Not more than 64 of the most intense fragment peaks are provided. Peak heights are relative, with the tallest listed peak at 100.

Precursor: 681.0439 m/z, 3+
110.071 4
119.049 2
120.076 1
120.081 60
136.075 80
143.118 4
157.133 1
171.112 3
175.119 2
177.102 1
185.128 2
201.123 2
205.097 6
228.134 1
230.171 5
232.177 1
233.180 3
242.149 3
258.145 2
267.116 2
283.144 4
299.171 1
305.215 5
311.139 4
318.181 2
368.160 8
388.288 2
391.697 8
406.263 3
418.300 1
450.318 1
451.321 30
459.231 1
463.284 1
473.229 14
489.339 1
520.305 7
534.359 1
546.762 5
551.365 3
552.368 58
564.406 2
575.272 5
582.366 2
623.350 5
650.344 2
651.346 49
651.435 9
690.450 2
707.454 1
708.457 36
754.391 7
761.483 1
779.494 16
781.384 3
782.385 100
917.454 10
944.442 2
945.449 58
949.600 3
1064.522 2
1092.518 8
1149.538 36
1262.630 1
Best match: (tmtpro)-TGGMMYFGLAGVTK(tmtpro)
Posterior probability: 99%
Chemical formula: C80[13C]14H151N17[15N]4O24S2 | Theoretical neutral mass: 2040.1033 Da | Explained intensity: 90% | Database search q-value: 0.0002 | Taxon: Homo sapiens | Precursor neutral mass: 2040.110 Da | Order taken from the database: none
Annotated peaks: y1 at 451.321, y2 at 552.368, y3 at 651.435, y4 at 708.457, y5 at 779.494, y7 at 949.600, b1 at 406.263, b2 at 463.284, b3 at 520.305, b4 at 651.346, b5 at 782.385, b6 at 945.449, b7 at 1092.518, b8 at 1149.538, b9 at 1262.630, y2-18 at 534.359, y4-18 at 690.450, y5-18 at 761.483, a4 at 623.350, a5 at 754.391, a6 at 917.454, a7 at 1064.522, internal GL-28 at 143.118, internal LA-28 at 157.133, internal GL at 171.112, internal FG-28 at 177.102, internal LA at 185.128, internal VT at 201.123, internal FG at 205.097, internal AGV at 228.134, internal GLA at 242.149, internal GVT at 258.145, internal YF-28 at 283.144, internal GLAG at 299.171, internal YF at 311.139, internal FGL at 318.181, internal YFG at 368.160, Imm-F at 120.081, Imm-Y at 136.075, tag ion at 305.215

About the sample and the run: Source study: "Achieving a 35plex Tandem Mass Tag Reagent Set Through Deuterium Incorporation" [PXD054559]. Source organism: Homo sapiens. The sample: material: cells. Proteins were cut into peptides with trypsin. Spectra were acquired by HCD fragmentation.